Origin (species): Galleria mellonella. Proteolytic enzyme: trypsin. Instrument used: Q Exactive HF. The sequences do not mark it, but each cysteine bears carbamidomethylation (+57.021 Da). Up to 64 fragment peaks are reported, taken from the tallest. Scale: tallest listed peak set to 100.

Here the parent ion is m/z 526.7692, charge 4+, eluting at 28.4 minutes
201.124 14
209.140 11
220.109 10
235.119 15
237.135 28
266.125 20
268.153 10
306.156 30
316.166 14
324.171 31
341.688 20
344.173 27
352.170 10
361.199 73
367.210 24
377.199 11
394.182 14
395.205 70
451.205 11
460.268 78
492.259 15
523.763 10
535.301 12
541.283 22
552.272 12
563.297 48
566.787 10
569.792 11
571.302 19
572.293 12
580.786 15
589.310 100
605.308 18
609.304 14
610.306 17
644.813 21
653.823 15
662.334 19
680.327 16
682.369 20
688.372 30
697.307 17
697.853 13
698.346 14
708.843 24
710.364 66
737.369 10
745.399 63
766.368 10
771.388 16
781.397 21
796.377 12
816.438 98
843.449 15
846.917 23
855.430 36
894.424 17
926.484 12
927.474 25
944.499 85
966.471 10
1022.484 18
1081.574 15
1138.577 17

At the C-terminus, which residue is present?
Arginine [R].

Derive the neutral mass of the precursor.
2103.048 Da, calculated as (m/z − 1.00728) × 4.

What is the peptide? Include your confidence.
1. ASVHPAFANAGHQAGVEVWR (0.99)

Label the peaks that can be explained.
361.20 y2, 460.27 y3, 589.31 y4, 688.37 y5, 745.40 y6, 816.44 y7, 944.50 y8, 541.28 y9++, 1138.58 y10, 569.79 y10++, 605.31 y11++, 662.33 y12++, 697.85 y13++, 771.39 y14++, 855.43 y16++, 395.21 b4, 492.26 b5, 563.30 b6, 710.36 b7, 781.40 b8, 966.47 b10, 580.79 b12++, 644.81 b13++, 680.33 b14++, 708.84 b15++, 344.17 y2-NH3, 571.30 y4-H2O, 926.48 y8-H2O, 927.47 y8-NH3, 653.82 y12-NH3++, 846.92 y16-NH3++, 377.20 b4-H2O, 367.21 a4, 535.30 a6, 682.37 a7, 209.14 internal-VH-CO, 235.12 internal-HP, 237.14 internal-VH, 266.13 internal-HQ, 306.16 internal-HPA, 316.17 internal-PAF, 394.18 internal-AGHQ

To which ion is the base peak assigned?
The m/z 589.310 peak is y4, meaning the last 4 residues (EVWR), charge 1+.

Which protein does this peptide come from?
Gelsolin-like (LOC116413049, A0ABM3M9H5), residues 46 to 65.

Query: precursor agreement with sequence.
Taking 526.7672 as the calculated m/z, the error equals +3.7 ppm.

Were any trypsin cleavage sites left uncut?
No missed cleavages.